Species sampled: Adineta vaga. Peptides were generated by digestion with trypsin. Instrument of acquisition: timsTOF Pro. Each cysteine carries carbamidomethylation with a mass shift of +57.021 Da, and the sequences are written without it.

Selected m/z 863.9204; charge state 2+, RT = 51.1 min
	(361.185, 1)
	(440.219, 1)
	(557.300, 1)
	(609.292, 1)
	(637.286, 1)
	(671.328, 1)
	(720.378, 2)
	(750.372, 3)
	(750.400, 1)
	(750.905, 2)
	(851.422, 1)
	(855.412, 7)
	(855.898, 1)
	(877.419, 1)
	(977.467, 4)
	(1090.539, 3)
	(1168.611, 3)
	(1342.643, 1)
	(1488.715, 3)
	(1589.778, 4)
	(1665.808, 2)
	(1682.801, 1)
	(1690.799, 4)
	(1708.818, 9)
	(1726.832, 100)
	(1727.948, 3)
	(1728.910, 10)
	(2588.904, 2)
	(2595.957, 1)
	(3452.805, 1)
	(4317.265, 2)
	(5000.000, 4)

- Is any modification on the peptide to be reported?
  Modifications to report: none.

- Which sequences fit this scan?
  HTFNHLTSWLEDAR (0.99)

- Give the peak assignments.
  361.185 [y3+], 977.467 [y8+], 1090.539 [y9+], 671.328 [y11++], 1488.715 [y12+], 1589.778 [y13+], 637.286 [b5+], 750.372 [b6+], 851.422 [b7+], 609.292 [a5+], 855.412 [precursor-NH3++], 1726.832 [precursor+]

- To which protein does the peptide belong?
  Tetratricopeptide repeat protein 5 OB fold domain-containing protein (EDS130_LOCUS37507, A0A815MJ79, Adineta ricciae), residues 92 to 105 (other genes whose proteins hold it: 7).

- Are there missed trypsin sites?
  None present.

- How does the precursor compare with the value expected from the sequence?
  The mass error is +2.3 ppm, as the calculated m/z is 863.9184.

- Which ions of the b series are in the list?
  b5, b6 and b7.